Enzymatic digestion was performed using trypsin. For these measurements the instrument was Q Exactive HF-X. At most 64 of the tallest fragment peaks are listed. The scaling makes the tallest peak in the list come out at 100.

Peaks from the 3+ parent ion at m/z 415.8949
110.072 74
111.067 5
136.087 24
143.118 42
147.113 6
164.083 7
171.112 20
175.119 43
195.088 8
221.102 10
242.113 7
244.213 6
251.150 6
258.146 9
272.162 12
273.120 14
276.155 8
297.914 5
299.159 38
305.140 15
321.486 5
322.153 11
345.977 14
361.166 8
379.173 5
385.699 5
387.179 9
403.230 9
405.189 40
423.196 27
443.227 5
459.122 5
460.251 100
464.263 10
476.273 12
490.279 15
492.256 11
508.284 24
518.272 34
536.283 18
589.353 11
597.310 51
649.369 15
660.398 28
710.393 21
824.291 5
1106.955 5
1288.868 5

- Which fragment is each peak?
  175.119,y1 +R
403.230,y3 +LD
460.251,y4 +G
597.310,y5 +H
299.159,y5++
710.393,y6 +L
164.083,b1 +[+26.0157]-H
221.102,b2 +G
322.153,b3 +T
423.196,b4 +T
536.283,b5 +I
649.369,b6 +L
273.120,y2-NH3
443.227,y4-NH3
405.189,b4-H2O
518.272,b5-H2O
136.087,a1
143.118,internal GL-CO
171.112,internal GL
195.088,internal HG
251.150,internal LH
110.072,imm H

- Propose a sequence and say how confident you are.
  [+26.0157]-HGTTILHGLDR
ID confidence: 0.85
Close rivals: something else (0.15)

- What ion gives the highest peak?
  The ion y4 gives the peak at m/z 460.251; it corresponds to the last 4 residues (GLDR), charge 1+.

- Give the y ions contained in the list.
  y1, y3, y4, y5 and y6.

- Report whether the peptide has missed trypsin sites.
  It has none.

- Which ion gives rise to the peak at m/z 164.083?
  m/z 164.083 = b1; the first residue (H), charge 1+.